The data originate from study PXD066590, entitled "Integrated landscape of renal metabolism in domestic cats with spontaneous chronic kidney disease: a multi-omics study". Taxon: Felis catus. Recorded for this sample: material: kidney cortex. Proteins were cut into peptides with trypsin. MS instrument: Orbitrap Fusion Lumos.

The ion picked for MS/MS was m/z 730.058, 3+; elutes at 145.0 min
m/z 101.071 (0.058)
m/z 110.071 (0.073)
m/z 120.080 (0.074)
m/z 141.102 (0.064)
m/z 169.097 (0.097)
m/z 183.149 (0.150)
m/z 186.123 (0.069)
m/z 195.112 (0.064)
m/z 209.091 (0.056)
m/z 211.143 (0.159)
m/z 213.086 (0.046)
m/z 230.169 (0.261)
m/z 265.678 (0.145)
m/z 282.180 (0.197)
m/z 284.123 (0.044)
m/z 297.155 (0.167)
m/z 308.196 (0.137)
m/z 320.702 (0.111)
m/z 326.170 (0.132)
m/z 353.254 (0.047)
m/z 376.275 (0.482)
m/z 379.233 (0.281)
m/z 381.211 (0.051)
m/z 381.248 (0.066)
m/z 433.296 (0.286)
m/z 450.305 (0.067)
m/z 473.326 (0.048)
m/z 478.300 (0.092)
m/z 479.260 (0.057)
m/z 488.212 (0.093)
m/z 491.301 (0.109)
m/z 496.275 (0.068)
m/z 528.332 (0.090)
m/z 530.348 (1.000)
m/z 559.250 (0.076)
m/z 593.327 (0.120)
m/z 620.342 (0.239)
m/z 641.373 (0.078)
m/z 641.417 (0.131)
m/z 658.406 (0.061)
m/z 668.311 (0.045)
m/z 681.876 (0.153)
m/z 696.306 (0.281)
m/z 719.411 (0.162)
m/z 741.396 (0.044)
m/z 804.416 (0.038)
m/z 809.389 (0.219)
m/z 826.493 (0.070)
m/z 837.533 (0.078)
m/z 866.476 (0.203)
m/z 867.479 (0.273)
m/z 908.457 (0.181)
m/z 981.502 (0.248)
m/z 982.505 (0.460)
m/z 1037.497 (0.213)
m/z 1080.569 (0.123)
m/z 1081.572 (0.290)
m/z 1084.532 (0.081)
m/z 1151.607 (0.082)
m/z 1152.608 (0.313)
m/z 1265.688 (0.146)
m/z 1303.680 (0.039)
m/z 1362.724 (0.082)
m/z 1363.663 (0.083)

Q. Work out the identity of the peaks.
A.
- y1 +K(tmt), 376.28
- y2 +G, 433.30
- y3 +P, 530.35
- y3 2+, 265.68
- y4 +Q, 658.41
- y6 +PA, 826.49
- b4, 488.21
- b5 +A, 559.25
- b6 +H, 696.31
- b7 +L, 809.39
- b8 +V, 908.46
- b9 +E, 1037.50
- y4-NH3, 641.37
- y11-NH3 2+, 681.88
- a6, 668.31
- int. DPA, 284.12
- int. PAQ, 297.16
- int. VEP, 326.17
- int. HLVE, 479.26
- Imm-Q, 101.07
- Imm-H, 110.07
- Imm-F, 120.08
- whole tag, 230.17

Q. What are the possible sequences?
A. (ac)-SNPFAHLVEPLDPAQPGK(tmt) (near certain)